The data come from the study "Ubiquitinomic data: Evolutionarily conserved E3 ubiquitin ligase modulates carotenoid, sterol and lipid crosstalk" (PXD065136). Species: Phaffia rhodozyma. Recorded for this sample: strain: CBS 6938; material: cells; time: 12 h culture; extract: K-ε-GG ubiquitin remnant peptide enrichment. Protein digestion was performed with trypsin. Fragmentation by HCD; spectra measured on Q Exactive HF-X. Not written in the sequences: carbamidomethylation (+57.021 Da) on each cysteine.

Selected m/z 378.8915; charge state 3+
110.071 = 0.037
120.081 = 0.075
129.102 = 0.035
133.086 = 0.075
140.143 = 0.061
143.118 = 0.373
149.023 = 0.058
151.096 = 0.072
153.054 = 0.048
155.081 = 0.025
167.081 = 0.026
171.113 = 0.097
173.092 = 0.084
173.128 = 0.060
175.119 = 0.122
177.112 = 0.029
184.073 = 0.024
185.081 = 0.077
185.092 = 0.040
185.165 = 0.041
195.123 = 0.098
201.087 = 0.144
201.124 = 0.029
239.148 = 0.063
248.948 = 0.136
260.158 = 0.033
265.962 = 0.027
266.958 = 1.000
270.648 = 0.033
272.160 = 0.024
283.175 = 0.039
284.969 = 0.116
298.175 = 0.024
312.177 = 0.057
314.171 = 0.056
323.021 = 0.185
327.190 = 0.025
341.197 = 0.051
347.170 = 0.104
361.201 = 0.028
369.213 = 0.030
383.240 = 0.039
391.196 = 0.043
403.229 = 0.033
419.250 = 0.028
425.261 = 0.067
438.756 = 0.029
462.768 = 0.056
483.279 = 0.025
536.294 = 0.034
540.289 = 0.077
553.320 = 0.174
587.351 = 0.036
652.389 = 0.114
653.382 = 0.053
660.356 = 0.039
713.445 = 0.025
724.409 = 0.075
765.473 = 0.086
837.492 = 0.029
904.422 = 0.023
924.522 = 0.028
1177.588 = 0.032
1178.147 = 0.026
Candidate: IPSLAIHLDR - highly likely
Modified residues: none
Calculated mass: 1133.6557 Da
Precursor mass error: -2.7 ppm
Matched intensity: 13%
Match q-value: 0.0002
Source protein: aspartyl aminopeptidase (A0A0F7SKP4)
Location: 164-173
Species: Phaffia rhodozyma
Stretches of unproven order: L8-D9
Assigned peaks: 175.119 y1 | 540.289 y4 | 724.409 y6 | 462.768 y8²⁺ | 341.197 y9³⁺ | 110.071 immonium H | 270.648 y4²⁺ | 403.229 y3 | 837.492 y7 | 924.522 y8 | 419.250 y7²⁺ | 327.190 y5²⁺ | 298.175 b3